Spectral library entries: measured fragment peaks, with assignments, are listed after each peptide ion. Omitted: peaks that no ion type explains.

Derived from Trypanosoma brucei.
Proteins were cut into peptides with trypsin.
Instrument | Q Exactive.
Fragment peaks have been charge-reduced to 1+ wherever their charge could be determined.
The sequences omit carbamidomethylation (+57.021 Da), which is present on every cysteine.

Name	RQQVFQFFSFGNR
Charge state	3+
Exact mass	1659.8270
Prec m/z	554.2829
101.07;10 immonium Q
120.08;100 immonium F
175.12;7 y1
207.11;6 b3 2+
276.13;5 int. FQ
346.18;11 y3
413.23;16 b3
484.30;11 a4
493.25;17 y4
512.29;39 b4
563.26;3 y5-NH3
580.28;46 y5
631.37;8 a5
659.36;25 b5
727.35;31 y6
759.43;8 a6
787.42;32 b6
874.42;23 y7
906.50;13 a7
934.49;17 b7
985.46;4 y8-NH3
1002.48;5 y8
Posterior probability: 99%